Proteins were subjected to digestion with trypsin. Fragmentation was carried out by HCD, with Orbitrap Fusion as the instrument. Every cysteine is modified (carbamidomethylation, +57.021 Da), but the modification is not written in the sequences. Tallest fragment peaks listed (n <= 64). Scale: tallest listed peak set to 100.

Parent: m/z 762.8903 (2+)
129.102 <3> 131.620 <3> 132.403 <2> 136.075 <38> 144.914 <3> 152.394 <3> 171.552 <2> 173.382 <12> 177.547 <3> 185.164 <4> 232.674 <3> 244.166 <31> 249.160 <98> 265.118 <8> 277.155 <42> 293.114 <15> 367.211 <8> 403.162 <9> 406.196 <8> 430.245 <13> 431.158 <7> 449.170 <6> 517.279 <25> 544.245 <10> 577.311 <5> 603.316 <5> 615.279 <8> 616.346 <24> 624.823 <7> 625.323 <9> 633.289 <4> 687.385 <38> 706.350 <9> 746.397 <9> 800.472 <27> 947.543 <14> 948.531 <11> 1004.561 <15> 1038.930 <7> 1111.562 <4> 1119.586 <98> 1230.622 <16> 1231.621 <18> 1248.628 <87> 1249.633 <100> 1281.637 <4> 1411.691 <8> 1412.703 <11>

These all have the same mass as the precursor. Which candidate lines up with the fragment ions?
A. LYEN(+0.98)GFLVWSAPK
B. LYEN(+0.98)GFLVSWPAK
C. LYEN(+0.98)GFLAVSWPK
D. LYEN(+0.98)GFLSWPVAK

Final answer: C, LYEN(+0.98)GFLAVSWPK.

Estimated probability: 99%
Matched peaks: 244.166 y2+; 430.245 y3+; 517.279 y4+; 616.346 y5+; 687.385 y6+; 800.472 y7+; 947.543 y8+; 1004.561 y9+; 1119.586 y10+; 1248.628 y11+; 624.823 y11++; 1411.691 y12+; 706.350 y12++; 277.155 b2+; 406.196 b3+; 129.102 y1-H2O+; 1230.622 y11-H2O+; 249.160 a2+; 265.118 internal-YE-CO; 293.114 internal-YE; 449.170 internal-EN(+0.98)GF; 136.075 Imm-Y; 625.323 y11++ isotope; 1231.621 y11-H2O+ isotope; 1249.633 y11+ isotope; 1412.703 y12+ isotope